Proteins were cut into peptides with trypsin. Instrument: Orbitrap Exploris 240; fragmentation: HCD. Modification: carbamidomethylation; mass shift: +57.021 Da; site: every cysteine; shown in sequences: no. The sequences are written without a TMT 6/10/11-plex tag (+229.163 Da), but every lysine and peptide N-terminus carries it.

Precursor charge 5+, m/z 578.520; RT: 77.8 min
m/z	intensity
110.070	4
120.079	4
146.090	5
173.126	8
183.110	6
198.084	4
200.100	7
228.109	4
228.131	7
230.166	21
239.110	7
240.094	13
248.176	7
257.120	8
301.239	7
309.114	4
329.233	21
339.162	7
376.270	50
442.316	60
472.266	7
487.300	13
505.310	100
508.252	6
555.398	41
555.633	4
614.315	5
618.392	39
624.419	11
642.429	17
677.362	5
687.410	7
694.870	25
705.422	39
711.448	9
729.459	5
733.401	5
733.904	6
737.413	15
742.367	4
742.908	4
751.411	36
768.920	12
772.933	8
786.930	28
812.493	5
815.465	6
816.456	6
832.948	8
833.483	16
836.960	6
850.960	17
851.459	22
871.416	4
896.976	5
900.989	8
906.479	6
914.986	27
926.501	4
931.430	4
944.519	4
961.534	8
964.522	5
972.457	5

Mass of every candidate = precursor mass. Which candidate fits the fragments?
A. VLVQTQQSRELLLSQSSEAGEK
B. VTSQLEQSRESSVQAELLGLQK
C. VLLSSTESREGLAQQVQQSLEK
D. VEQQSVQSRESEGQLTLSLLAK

Option C, VLLSSTESREGLAQQVQQSLEK. Matched b and y ions per candidate: 4 for A, 2 for B, 17 for C and 2 for D.

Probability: 99%
Labelled peaks:
* 505.310 = y(2)
* 442.316 = b(2)
* 376.270 = y(1)
* 555.398 = b(3)
* 705.422 = y(4)
* 618.392 = y(3)
* 751.411 = b(12) 2+
* 786.930 = b(13) 2+
* 914.986 = b(15) 2+
* 694.870 = b(11) 2+
* 851.459 = b(14) 2+ iso1
* 329.233 = b(1)
* 230.166 = intact tag
* 850.960 = b(14) 2+
* 642.429 = b(4)
* 833.483 = y(5)
* 487.300 = y(2)-H2O
* 624.419 = b(4)-H2O
* 711.448 = b(5)-H2O
* 257.120 = int QQ
* 961.534 = y(6)
* 200.100 = int AQ
* 472.266 = y(6)-H2O 2+
* 228.131 = int QV
* 301.239 = a(1)
* 687.410 = y(4)-H2O
* 906.479 = b(15)-NH3 2+
* 815.465 = y(5)-H2O
* 816.456 = y(5)-NH3
* 729.459 = b(5)
* 812.493 = b(6)-H2O
* 964.522 = b(16) 2+